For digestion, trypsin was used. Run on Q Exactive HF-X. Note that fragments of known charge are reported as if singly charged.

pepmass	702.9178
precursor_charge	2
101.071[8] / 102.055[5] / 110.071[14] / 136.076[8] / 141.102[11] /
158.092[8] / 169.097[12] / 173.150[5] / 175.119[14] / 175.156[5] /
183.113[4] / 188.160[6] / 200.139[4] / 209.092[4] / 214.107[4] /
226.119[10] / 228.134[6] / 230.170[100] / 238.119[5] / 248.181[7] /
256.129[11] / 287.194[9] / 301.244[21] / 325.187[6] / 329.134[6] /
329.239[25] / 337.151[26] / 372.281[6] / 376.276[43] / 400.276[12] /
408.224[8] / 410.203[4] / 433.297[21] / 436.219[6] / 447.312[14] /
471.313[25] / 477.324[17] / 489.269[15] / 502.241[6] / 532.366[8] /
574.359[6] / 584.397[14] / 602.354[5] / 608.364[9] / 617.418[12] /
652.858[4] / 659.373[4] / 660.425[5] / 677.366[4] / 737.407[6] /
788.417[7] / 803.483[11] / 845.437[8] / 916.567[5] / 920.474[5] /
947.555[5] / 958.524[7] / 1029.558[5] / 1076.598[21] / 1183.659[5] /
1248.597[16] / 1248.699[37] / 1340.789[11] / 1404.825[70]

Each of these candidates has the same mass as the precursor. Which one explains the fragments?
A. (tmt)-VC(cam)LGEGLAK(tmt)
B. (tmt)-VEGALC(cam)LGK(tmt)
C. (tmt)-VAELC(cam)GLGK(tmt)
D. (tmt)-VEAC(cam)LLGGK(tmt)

Final answer: A, (tmt)-VC(cam)LGEGLAK(tmt).

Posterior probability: 99%
Peak assignments: {"376.276": "y1", "447.312": "y2", "617.418": "y4", "803.483": "y6", "916.567": "y7", "1076.598": "y8", "329.239": "b1", "489.269": "b2", "602.354": "b3", "659.373": "b4", "788.417": "b5", "845.437": "b6", "958.524": "b7", "1029.558": "b8", "301.244": "a1", "574.359": "a3", "1404.825": "parent", "102.055": "immonium E", "230.170": "intact tag"}